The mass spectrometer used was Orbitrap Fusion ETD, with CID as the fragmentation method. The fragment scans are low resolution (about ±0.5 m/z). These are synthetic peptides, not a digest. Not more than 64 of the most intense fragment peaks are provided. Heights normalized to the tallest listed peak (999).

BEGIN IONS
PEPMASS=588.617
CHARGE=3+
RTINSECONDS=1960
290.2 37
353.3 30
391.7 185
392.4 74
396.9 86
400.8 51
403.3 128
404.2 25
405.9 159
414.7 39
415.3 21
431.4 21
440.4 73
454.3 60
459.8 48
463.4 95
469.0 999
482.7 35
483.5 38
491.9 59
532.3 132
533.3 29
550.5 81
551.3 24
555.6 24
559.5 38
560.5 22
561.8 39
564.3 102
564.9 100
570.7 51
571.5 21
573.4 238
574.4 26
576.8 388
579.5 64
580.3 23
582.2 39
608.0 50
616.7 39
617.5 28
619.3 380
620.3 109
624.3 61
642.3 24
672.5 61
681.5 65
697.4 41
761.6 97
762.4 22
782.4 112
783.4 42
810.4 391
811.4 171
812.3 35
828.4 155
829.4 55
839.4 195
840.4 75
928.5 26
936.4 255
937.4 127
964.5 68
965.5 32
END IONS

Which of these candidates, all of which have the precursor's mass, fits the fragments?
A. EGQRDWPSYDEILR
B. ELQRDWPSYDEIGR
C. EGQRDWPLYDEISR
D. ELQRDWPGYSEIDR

Choose D, ELQRDWPGYSEIDR. Matches among the b and y ions: 4 for A, 11 for B, 5 for C and 20 for D.

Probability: 0.99
Peak annotations: 290.2 [y_2 +DR], 403.3 [y_3 +I], 532.3 [y_4 +E], 619.3 [y_5 +S], 782.4 [y_6 +Y], 391.7 [y_6++], 839.4 [y_7 +G], 936.4 [y_8 +P], 469.0 [y_8++], 561.8 [y_9++ +W], 697.4 [y_11++ +RD], 761.6 [y_12++ +Q], 642.3 [b_5], 828.4 [b_6 +W], 463.4 [b_7++ +P], 573.4 [b_9++ +GY], 616.7 [b_10++ +S], 681.5 [b_11++ +E], 624.3 [b_5-H2O], 810.4 [b_6-H2O], 964.5 [b_8-H2O], 564.3 [b_9-H2O++], 404.2 [y_3 isotope], 533.3 [y_4 isotope], 620.3 [y_5 isotope], 783.4 [y_6 isotope], 829.4 [b_6 isotope], 840.4 [y_7 isotope], 937.4 [y_8 isotope]